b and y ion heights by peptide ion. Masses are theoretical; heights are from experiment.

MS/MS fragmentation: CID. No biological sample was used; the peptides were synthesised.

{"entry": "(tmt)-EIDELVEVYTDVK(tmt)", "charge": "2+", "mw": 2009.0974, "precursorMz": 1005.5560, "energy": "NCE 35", "data": [[359.213, 22, "b1+"], [376.276, 31, "y1+"], [472.297, 16, "b2+"], [475.344, 100, "y2+"], [477.279, 3, "y6++"], [541.800, 1, "y7++"], [587.324, 97, "b3+"], [590.371, 18, "y3+"], [591.334, 5, "y8++"], [647.876, 2, "y9++"], [691.419, 27, "y4+"], [716.366, 54, "b4+"], [769.911, 1, "y11++"], [826.453, 2, "y12++"], [829.450, 61, "b5+"], [854.482, 73, "y5+"], [928.519, 67, "b6+"], [953.551, 47, "y6+"], [1057.562, 75, "b7+"], [1082.593, 54, "y7+"], [1156.630, 58, "b8+"], [1181.661, 33, "y8+"], [1294.746, 19, "y9+"], [1319.693, 20, "b9+"], [1420.741, 5, "b10+"], [1423.788, 46, "y10+"], [1535.768, 37, "b11+"], [1538.815, 13, "y11+"], [1634.836, 9, "b12+"], [1651.899, 8, "y12+"]]}

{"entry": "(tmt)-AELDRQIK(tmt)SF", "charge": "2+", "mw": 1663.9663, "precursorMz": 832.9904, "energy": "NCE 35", "data": [[301.207, 6, "b1+"], [430.250, 12, "b2+"], [471.764, 1, "b6++"], [504.314, 44, "y6++"], [543.334, 4, "b3+"], [561.827, 3, "y7++"], [610.376, 16, "y3+"], [618.369, 19, "y8++"], [658.361, 61, "b4+"], [682.890, 3, "y9++"], [706.935, 40, "b8++"], [723.460, 7, "y4+"], [750.451, 100, "b9++"], [814.462, 16, "b5+"], [851.519, 9, "y5+"], [942.521, 4, "b6+"], [1007.620, 56, "y6+"], [1055.605, 9, "b7+"], [1122.647, 4, "y7+"], [1235.731, 7, "y8+"], [1364.774, 5, "y9+"]]}

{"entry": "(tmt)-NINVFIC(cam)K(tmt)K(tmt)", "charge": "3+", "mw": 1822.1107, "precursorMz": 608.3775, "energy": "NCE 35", "data": [[188.642, 4, "y1++"], [344.213, 44, "b1+"], [367.270, 12, "y2++"], [376.276, 36, "y1+"], [447.286, 49, "y3++"], [457.297, 30, "b2+"], [503.828, 46, "y4++"], [571.340, 50, "b3+"], [577.362, 99, "y5++"], [626.896, 34, "y6++"], [670.409, 52, "b4+"], [683.918, 100, "y7++"], [724.428, 21, "b8++"], [733.534, 56, "y2+"], [740.460, 87, "y8++"], [817.477, 45, "b5+"], [893.564, 39, "y3+"], [930.561, 19, "b6+"], [1006.648, 20, "y4+"], [1090.592, 5, "b7+"], [1153.717, 20, "y5+"], [1252.785, 4, "y6+"]]}

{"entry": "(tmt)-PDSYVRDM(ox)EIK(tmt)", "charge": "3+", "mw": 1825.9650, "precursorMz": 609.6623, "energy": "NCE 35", "data": [[327.223, 1, "b1+"], [376.276, 30, "y1+"], [440.736, 3, "y5++"], [442.250, 70, "b2+"], [474.261, 14, "b6++"], [489.360, 32, "y2+"], [518.787, 4, "y6++"], [529.282, 3, "b3+"], [531.775, 47, "b7++"], [568.321, 4, "y7++"], [618.402, 13, "y3+"], [649.852, 2, "y8++"], [669.813, 14, "b9++"], [692.345, 18, "b4+"], [693.368, 100, "y9++"], [726.356, 6, "b10++"], [750.882, 5, "y10++"], [765.438, 8, "y4+"], [791.414, 16, "b5+"], [880.465, 5, "y5+"], [1062.542, 5, "b7+"]]}

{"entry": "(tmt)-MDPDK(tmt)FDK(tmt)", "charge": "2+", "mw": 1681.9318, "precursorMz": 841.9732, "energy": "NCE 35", "data": [[361.211, 5, "b1+"], [376.276, 39, "y1+"], [476.238, 63, "b2+"], [491.303, 2, "y2+"], [498.318, 37, "y4++"], [523.291, 2, "b5++"], [555.832, 1, "y5++"], [604.358, 100, "y6++"], [638.371, 3, "y3+"], [654.339, 35, "b7++"], [661.871, 7, "y7++"], [688.317, 29, "b4+"], [995.629, 26, "y4+"], [1045.575, 2, "b5+"], [1192.644, 2, "b6+"], [1207.709, 57, "y6+"], [1307.671, 35, "b7+"], [1322.736, 3, "y7+"]]}

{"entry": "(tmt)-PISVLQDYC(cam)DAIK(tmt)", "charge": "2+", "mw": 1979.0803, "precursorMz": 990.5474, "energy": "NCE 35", "data": [[376.276, 58, "y1+"], [440.307, 34, "b2+"], [489.360, 16, "y2+"], [499.763, 8, "y6++"], [527.339, 45, "b3+"], [557.276, 2, "y7++"], [560.397, 100, "y3+"], [621.305, 2, "y8++"], [626.407, 53, "b4+"], [675.424, 14, "y4+"], [677.847, 2, "y9++"], [727.382, 2, "y10++"], [739.492, 55, "b5+"], [770.898, 2, "y11++"], [827.440, 1, "y12++"], [835.455, 19, "y5+"], [867.550, 43, "b6+"], [998.518, 61, "y6+"], [1113.545, 39, "y7+"], [1145.640, 19, "b8+"], [1241.603, 32, "y8+"], [1305.671, 9, "b9+"], [1354.687, 58, "y9+"], [1420.698, 82, "b10+"], [1453.756, 16, "y10+"], [1491.735, 22, "b11+"], [1540.788, 32, "y11+"], [1604.819, 34, "b12+"], [1653.872, 5, "y12+"]]}

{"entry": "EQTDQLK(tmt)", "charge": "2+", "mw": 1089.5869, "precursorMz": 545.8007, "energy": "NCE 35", "data": [[258.108, 4, "b2+"], [376.276, 100, "y1+"], [417.250, 9, "y5++"], [474.183, 2, "b4+"], [489.360, 40, "y2+"], [602.242, 4, "b5+"], [617.418, 14, "y3+"], [715.326, 12, "b6+"], [732.445, 9, "y4+"], [833.493, 14, "y5+"]]}

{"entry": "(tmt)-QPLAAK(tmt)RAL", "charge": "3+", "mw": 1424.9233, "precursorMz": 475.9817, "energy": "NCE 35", "data": [[203.139, 2, "y2+"], [358.229, 55, "b1+"], [359.240, 11, "y3+"], [394.271, 3, "y5++"], [429.790, 4, "y6++"], [455.282, 2, "b2+"], [486.332, 2, "y7++"], [534.858, 100, "y8++"], [568.366, 17, "b3+"], [639.403, 25, "b4+"], [647.922, 1, "b8++"], [710.440, 4, "b5+"], [858.572, 2, "y6+"], [1068.709, 4, "y8+"]]}

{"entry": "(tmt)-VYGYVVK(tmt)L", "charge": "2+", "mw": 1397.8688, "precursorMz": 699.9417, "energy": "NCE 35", "data": [[329.239, 18, "b1+"], [344.252, 2, "y4++"], [454.294, 2, "y6++"], [489.360, 15, "y2+"], [492.302, 11, "b2+"], [549.323, 8, "b3+"], [588.428, 16, "y3+"], [634.394, 100, "b7++"], [687.497, 11, "y4+"], [712.387, 8, "b4+"], [811.455, 12, "b5+"], [850.560, 7, "y5+"], [907.581, 18, "y6+"], [910.524, 9, "b6+"], [1070.645, 37, "y7+"]]}

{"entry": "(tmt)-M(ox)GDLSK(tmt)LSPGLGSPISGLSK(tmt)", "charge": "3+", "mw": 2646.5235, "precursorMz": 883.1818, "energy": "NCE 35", "data": [[376.276, 40, "y1+"], [463.308, 20, "y2+"], [549.254, 40, "b3+"], [610.360, 40, "b7++"], [622.874, 20, "y11++"], [633.413, 20, "y4+"], [653.876, 80, "b8++"], [671.401, 40, "y12++"], [720.445, 40, "y5+"], [787.455, 80, "b11++"], [815.966, 40, "b12++"], [859.482, 80, "b13++"], [930.582, 100, "y7+"], [950.088, 40, "y15++"], [1017.614, 20, "y8+"], [1036.577, 20, "b17++"], [1050.146, 100, "y17++"], [1074.636, 40, "y9+"], [1093.119, 20, "b18++"], [1136.170, 60, "y19++"], [1244.741, 100, "y11+"], [1306.744, 20, "b8+"], [1341.794, 100, "y12+"]]}

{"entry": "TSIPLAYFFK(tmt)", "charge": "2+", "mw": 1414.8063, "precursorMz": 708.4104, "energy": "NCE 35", "data": [[376.276, 13, "y1+"], [512.308, 2, "b5+"], [523.344, 24, "y2+"], [557.829, 100, "y7++"], [583.345, 8, "b6+"], [614.371, 16, "y8++"], [670.413, 31, "y3+"], [746.408, 6, "b7+"], [833.476, 30, "y4+"], [893.477, 4, "b8+"], [904.513, 11, "y5+"], [1017.597, 2, "y6+"], [1040.545, 3, "b9+"], [1114.650, 20, "y7+"]]}